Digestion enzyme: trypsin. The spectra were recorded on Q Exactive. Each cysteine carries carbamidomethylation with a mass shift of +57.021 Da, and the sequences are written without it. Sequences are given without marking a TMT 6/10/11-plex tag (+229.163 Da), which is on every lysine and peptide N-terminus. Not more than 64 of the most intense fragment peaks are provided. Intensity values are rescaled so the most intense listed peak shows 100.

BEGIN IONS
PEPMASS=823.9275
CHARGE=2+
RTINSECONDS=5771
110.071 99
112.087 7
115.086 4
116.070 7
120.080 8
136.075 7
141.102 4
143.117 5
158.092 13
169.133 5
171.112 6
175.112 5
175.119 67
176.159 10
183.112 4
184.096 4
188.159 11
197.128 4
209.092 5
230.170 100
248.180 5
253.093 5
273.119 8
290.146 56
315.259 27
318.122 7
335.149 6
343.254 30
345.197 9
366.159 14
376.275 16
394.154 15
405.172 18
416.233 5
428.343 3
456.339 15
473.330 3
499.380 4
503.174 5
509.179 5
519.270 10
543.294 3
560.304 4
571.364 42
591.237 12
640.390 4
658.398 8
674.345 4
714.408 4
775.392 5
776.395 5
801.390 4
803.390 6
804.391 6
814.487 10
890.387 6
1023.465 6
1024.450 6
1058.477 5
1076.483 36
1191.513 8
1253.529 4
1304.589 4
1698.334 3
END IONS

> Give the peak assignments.
175.119 y1, 290.146 y2, 405.172 y3, 591.237 y5, 890.387 y8, 1076.483 y10, 1191.513 y11, 1304.589 y12, 343.254 b1, 456.339 b2, 571.364 b3, 658.398 b4, 814.487 b6, 158.092 y1-NH3, 273.119 y2-NH3, 503.174 y4-NH3, 1058.477 y10-H2O, 640.390 b4-H2O, 315.259 a1, 428.343 a2, 143.117 int(GI-CO), 171.112 int(GI), 112.087 Imm-R-NH3, 230.170 cleaved tag

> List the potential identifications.
1. ILDSVGIEADDDR, very high, 99%

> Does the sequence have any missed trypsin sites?
Count: 0.